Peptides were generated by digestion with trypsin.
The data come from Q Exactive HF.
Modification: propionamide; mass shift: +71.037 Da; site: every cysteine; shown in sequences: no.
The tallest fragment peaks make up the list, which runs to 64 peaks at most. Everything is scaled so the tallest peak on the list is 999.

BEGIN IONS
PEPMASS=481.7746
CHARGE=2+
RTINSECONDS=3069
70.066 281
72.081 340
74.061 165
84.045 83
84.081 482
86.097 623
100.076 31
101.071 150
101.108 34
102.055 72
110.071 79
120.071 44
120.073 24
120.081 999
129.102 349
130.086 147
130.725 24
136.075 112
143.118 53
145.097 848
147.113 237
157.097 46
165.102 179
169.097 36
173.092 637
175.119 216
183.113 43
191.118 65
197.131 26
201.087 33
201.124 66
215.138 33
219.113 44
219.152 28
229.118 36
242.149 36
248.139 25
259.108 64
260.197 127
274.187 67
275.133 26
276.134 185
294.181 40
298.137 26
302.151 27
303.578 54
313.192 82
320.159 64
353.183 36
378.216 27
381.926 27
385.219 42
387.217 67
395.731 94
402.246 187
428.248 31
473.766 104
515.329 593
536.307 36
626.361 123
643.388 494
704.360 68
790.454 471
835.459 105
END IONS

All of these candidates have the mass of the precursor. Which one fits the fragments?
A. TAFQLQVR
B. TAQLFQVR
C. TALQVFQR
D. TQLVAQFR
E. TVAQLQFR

A

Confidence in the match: 0.99
Assigned peaks: 175.119 -> y1, 274.187 -> y2, 402.246 -> y3, 515.329 -> y4, 643.388 -> y5, 790.454 -> y6, 395.731 -> y6++, 173.092 -> b2, 320.159 -> b3, 385.219 -> y3-NH3, 626.361 -> y5-NH3, 387.217 -> y6-NH3++, 302.151 -> b3-H2O, 74.061 -> a1, 145.097 -> a2, 191.118 -> internal AF-CO, 219.113 -> internal AF, 242.149 -> internal QL, 248.139 -> internal FQ-CO, 276.134 -> internal FQ, 72.081 -> V immonium, 84.045 -> Q-NH3 immonium, 86.097 -> L/I immonium, 101.071 -> Q immonium, 120.081 -> F immonium
Further peaks fit a co-eluting peptide: KGEIFELK, 2+, precursor 482.28. Ions: 147.113 -> y1, 260.197 -> y2, 428.248 -> b4, 536.307 -> y4, 704.360 -> b6, 835.459 -> y7